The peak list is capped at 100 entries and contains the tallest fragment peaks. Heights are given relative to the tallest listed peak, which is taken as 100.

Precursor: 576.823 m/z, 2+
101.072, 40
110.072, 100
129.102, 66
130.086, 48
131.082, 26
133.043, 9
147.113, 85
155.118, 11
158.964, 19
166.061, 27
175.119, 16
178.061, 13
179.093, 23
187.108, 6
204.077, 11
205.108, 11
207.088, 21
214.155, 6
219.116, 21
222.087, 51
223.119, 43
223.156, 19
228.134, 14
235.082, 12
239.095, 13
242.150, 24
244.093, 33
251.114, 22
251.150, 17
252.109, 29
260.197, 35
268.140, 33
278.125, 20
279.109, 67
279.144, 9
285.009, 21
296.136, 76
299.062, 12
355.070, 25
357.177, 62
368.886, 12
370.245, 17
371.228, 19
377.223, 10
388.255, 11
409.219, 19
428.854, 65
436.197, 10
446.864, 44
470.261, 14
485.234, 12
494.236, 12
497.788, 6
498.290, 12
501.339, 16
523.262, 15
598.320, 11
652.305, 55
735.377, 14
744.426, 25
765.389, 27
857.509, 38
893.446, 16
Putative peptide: (cam)-THLNELQIK (prob. 70%) / TH(cam)LNELQIK (prob. 15%)
Assigned peaks for the leading candidate: y1 147.113, y2 260.197, y3 388.255, y4 501.339, y6 744.426, y7 857.509, y8²⁺ 497.788, b2 296.136, b3 409.219, b4 523.262, b5 652.305, b6 765.389, b7 893.446, y1-H2O 129.102, y1-NH3 130.086, y3-H2O 370.245, y3-NH3 371.228, b2-H2O 278.125, a1 131.082, a2 268.140, int. LNE 357.177, int. LNEL 470.261, int. NELQ 485.234, int. HLNE 494.236, imm Q 101.072, imm H 110.072

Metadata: The sample analysed here came from Rattus norvegicus. Sample conditions: method: nanoLC-MS/MS, data-dependent acquisition, label-free. Proteins were cut into peptides with trypsin.